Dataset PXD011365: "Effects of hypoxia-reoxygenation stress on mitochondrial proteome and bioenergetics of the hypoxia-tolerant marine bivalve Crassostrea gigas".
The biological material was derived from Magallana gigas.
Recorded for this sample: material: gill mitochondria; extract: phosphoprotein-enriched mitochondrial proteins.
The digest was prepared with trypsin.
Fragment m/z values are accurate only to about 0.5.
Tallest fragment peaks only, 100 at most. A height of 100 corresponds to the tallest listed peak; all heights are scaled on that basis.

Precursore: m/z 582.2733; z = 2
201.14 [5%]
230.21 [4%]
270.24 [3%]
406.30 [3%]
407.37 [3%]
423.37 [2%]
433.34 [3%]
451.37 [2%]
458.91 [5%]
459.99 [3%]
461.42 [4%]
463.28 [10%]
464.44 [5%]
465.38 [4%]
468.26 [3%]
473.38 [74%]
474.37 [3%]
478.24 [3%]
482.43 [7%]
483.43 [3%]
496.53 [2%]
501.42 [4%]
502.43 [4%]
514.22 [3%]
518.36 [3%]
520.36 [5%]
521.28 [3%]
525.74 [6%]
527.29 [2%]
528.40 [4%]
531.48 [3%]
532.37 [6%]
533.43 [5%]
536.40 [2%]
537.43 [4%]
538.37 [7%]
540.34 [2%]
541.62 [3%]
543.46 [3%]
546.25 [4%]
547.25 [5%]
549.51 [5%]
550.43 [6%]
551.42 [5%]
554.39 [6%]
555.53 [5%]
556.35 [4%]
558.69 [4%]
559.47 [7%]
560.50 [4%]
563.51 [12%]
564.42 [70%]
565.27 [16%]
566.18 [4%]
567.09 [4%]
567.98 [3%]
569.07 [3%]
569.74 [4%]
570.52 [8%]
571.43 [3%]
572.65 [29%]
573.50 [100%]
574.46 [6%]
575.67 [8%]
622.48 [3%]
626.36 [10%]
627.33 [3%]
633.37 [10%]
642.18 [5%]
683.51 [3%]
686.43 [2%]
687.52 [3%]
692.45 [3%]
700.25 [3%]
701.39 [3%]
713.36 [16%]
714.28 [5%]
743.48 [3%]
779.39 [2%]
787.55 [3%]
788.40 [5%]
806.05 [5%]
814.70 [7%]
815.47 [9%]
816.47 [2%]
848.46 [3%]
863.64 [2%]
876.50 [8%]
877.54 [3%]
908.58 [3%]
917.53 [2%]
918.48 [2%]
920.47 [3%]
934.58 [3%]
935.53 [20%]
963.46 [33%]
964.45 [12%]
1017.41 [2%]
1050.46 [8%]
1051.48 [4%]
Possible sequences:
1) ISSYSYGMQK, 99%
Mods: none | Chemical formula: C51H78N12O17S | Error: -0.7 ppm | Cleavages seen: 8 of 9 | Stretches of unproven order: M8-Q9
Marked peaks: 201.14 b2, 270.24 b3-H2O, 406.30 y3, 433.34 b4-H2O, 463.28 y4, 473.38 y8-H2O 2+, 520.36 b5-H2O, 538.37 b5, 573.50 prec-H2O 2+, 626.36 y5, 627.33 y5 isotope, 713.36 y6, 714.28 y6 isotope, 876.50 y7, 877.54 y7 isotope, 963.46 y8, 964.45 y8 isotope, 1017.41 b9, 1050.46 y9, 1051.48 y9 isotope